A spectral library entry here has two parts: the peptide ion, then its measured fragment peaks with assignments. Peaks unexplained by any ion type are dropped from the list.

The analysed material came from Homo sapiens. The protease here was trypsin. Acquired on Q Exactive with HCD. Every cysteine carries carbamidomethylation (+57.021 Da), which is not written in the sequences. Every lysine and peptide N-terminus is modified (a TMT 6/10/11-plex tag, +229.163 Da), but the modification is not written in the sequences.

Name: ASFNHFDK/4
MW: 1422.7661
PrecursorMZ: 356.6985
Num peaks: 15
120.081 100 imm. F
230.170 77 cleaved tag
273.213 2 a1
359.249 3 y1-17
376.276 93 y1
388.218 30 y4^2+
388.240 21 b2
399.177 12 internal FNH
436.727 3 y5-17^2+
445.240 3 y5^2+
473.291 2 y2-18
491.303 89 y2
510.261 7 y6-17^2+
638.371 94 y3
775.428 8 y4
Probability correct: 0.99

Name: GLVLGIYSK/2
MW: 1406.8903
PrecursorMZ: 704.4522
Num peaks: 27
136.076 2 imm. Y
230.170 96 cleaved tag
259.197 9 a1
270.181 5 internal VLG
284.197 2 internal LGI
287.191 45 b1
372.281 51 a2
376.276 37 y1
400.276 100 b2
445.299 2 y2-18
463.308 37 y2
471.350 28 a3
499.344 85 b3
584.433 6 a4
608.363 2 y3-18
612.428 42 b4
626.371 61 y3
669.450 70 b5
739.456 15 y4
754.538 16 a6
782.534 40 b6
796.475 53 y5
909.560 42 y6
945.599 12 b7
1008.628 17 y7
1032.630 6 b8
1121.717 4 y8
Probability correct: 0.99